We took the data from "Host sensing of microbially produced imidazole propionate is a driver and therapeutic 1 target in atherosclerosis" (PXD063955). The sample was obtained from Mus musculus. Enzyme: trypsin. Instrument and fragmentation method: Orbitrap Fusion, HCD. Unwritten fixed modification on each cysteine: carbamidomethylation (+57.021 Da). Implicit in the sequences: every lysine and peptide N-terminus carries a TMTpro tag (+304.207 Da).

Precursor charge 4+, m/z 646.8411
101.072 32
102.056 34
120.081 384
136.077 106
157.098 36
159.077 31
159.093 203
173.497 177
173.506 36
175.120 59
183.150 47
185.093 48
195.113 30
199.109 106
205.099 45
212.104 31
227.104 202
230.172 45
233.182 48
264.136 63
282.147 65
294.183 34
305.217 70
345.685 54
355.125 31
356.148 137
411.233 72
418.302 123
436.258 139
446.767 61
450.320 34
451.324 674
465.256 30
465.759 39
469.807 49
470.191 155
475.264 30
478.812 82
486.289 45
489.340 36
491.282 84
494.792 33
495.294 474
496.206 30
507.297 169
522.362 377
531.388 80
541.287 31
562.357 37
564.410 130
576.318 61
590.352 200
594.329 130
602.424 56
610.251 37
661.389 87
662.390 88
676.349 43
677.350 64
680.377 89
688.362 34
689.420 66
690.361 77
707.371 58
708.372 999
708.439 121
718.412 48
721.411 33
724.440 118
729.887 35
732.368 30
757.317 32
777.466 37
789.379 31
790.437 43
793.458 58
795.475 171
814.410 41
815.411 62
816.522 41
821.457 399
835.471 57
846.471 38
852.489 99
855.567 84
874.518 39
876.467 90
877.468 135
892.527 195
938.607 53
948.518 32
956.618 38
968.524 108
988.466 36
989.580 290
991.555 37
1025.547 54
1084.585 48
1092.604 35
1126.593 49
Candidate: MASNIFGTPEENPPSWAK
ID confidence: secure
Alternative assignments: none in contention
Mods: only the fixed ones
Precursor mass error: +2.5 ppm
Cleavages seen: 14 of 17
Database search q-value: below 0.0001
Source protein: Jupiter microtubule associated homolog 1 (Jpt1, P97825)
Location: 47-64
Organism: Mus musculus
Observed mass: 2583.335 Da
Residues whose order the peaks leave open: P9-N12
Peak annotations:
102.056 → imm E
120.081 → imm F
157.098 → PS-CO internal
159.077 → AS internal
159.093 → imm W
185.093 → PS internal
195.113 → PP internal
199.109 → TP internal
205.099 → FG internal
212.104 → NP internal
227.104 → PE internal
264.136 → PPS-H2O internal
282.147 → PPS internal
305.217 → cleaved tag
356.148 → PEE internal
436.258 → b1
446.767 → y5²⁺
451.324 → y1
470.191 → PEEN internal
486.289 → y6-H2O²⁺
495.294 → y6²⁺
507.297 → b2
522.362 → y2
576.318 → b3-H2O
594.329 → b3
680.377 → a4
690.361 → b4-H2O
708.372 → b4
708.439 → y3
729.887 → y10²⁺
777.466 → y4-H2O
793.458 → a5
795.475 → y4
821.457 → b5
874.518 → y5-H2O
892.527 → y5
968.524 → b6
989.580 → y6
1025.547 → b7
1126.593 → b8